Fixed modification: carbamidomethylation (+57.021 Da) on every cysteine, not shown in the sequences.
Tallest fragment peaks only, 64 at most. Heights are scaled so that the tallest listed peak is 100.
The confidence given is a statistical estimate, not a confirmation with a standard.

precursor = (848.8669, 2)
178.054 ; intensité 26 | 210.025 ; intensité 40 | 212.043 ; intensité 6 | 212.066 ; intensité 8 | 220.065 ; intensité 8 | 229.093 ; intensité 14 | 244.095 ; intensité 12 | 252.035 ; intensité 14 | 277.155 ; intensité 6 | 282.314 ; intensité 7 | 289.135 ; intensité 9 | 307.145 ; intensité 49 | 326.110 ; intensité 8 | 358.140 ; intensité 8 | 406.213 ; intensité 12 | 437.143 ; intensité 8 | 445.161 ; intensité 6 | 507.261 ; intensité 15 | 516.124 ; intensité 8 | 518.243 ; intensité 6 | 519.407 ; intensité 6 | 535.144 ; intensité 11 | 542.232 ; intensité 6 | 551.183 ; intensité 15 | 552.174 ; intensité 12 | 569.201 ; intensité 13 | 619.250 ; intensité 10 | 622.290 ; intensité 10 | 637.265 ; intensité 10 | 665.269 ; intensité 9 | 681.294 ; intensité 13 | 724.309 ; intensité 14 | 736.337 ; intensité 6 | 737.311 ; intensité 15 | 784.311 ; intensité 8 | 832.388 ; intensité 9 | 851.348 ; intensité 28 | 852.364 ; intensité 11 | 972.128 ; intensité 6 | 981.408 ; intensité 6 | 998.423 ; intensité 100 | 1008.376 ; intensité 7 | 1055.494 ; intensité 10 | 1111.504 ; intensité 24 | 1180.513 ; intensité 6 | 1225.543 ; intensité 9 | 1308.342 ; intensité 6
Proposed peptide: ENNNNIFNDDTVCK (confidence 99%)
Elemental formula: C68H105N21O28S | Theoretical neutral mass: 1695.7159 Da | Precursor mass error: +2.0 ppm | Matched intensity: 52% | Neutral mass: 1695.719 Da
Fragment annotation: y8 (998.423), y2 (307.145), y7 (851.348), y9 (1111.504), y4 (507.261), y6 (737.311), NN internal (229.093), b5-17 (569.201), b6-18 (681.294), b2 (244.095), y3 (406.213), y5 (622.290), y2-18 (289.135), y10 (1225.543), b3 (358.140), y8-17 (981.408)

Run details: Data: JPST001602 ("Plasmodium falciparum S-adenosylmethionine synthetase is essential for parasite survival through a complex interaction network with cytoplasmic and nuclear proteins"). Biotin labelling (50 µM); streptavidin bead enrichment; SP3 tryptic digestion; nanoLC on HSS-T3 C18 with a 40-min gradient; Orbitrap Exploris 480 positive-mode DDA Top10; label-free quantification in MaxQuant; three technical replicates. Sample conditions: organism: Plasmodium falciparum; strain: NF54; extract: streptavidin pull-down of biotinylated proteins; method: nanoLC-MS/MS Orbitrap Exploris 480 DDA positive mode. The enzyme used for digestion was trypsin. Fragment ions were generated by HCD.